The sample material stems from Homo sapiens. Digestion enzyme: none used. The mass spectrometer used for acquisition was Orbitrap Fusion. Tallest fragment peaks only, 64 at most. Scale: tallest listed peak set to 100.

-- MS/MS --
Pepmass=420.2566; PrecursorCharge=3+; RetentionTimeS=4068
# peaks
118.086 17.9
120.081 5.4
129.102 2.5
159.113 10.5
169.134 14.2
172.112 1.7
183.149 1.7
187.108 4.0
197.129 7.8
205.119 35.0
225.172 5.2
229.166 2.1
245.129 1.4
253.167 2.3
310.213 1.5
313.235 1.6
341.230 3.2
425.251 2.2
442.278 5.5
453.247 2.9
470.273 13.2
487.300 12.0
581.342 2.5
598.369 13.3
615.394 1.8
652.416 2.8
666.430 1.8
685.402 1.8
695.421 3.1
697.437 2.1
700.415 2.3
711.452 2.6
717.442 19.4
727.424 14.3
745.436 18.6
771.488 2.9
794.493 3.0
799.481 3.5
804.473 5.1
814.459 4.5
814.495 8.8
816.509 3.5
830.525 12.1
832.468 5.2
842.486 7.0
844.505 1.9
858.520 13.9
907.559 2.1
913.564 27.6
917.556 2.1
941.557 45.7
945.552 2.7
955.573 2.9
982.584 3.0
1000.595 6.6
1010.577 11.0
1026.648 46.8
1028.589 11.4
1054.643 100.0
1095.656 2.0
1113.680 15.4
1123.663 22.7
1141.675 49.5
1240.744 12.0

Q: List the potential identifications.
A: {"RLAEKFPVISV": "very high, 99%"}

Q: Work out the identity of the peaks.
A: y_1 118.09; F immonium 120.08; int(PV-CO) 169.13; y_2-H2O 187.11; int(PV) 197.13; y_2 205.12; int(FP) 245.13; b_2-NH3 253.17; int(PVI) 310.21; a_3 313.24; b_3 341.23; a_4 442.28; b_4-NH3 453.25; b_4 470.27; b_5-NH3 581.34; b_5 598.37; a_6 717.44; b_6-H2O 727.42; b_6 745.44; a_7 814.50; b_7 842.49; a_8 913.56; b_8 941.56; a_9 1026.65; b_9 1054.64; a_10 1113.68; b_10-H2O 1123.66; b_10 1141.68

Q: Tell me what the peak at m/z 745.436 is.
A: Ion: b_6. m/z: 745.436. Corresponds to the first 6 residues (RLAEKF), charge 1+.

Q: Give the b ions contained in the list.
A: b3, b4, b5, b6, b7, b8, b9 and b10.